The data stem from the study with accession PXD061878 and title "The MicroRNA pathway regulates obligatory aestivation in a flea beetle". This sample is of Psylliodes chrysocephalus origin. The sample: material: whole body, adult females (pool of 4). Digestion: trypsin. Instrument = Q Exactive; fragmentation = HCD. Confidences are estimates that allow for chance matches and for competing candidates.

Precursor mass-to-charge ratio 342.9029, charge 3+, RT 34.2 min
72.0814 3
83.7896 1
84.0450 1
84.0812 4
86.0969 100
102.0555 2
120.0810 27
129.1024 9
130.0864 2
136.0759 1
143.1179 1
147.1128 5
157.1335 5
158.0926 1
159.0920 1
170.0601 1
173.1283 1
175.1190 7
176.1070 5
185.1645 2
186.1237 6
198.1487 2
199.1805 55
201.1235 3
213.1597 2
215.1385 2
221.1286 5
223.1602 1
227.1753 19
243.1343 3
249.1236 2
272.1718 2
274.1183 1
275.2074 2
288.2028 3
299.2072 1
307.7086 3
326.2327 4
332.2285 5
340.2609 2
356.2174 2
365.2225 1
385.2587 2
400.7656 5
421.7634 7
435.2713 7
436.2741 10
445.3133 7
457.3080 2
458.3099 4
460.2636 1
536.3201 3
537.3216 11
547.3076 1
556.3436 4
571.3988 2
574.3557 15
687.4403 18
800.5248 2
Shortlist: {"ILIIELGKK": "very high, 99%"}
Modified residues: none; Chemical formula: C49H91N11O12; Precursor error: +1.9 ppm; Cleavages seen: 8 of 8; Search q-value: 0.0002
Annotation:
72.0814 3 unknown
83.7896 1 unknown
84.0450 1 Imm-E-H2O
84.0812 4 Imm-K-NH3
86.0969 100 Imm-L/I
102.0555 2 Imm-E
120.0810 27 unknown
129.1024 9 y_1-H2O
130.0864 2 y_1-NH3
136.0759 1 unknown
143.1179 1 unknown
147.1128 5 y_1
157.1335 5 unknown
158.0926 1 unknown
159.0920 1 unknown
170.0601 1 unknown
173.1283 1 unknown
175.1190 7 unknown
176.1070 5 unknown
185.1645 2 unknown
186.1237 6 int(GK)
198.1487 2 unknown
199.1805 55 a_2
201.1235 3 unknown
213.1597 2 unknown
215.1385 2 int(IE-CO)
221.1286 5 unknown
223.1602 1 y_4++
227.1753 19 b_2
243.1343 3 int(IE)
249.1236 2 unknown
272.1718 2 unknown
274.1183 1 unknown
275.2074 2 y_2
288.2028 3 unknown
299.2072 1 int(LGK)
307.7086 3 unknown
326.2327 4 unknown
332.2285 5 y_3
340.2609 2 b_3
356.2174 2 int(IIE)
365.2225 1 unknown
385.2587 2 unknown
400.7656 5 y_7++
421.7634 7 unknown
435.2713 7 unknown
436.2741 10 unknown
445.3133 7 y_4
457.3080 2 y_8++
458.3099 4 unknown
460.2636 1 unknown
536.3201 3 unknown
537.3216 11 unknown
547.3076 1 unknown
556.3436 4 y_5-H2O
571.3988 2 unknown
574.3557 15 y_5
687.4403 18 y_6
800.5248 2 y_7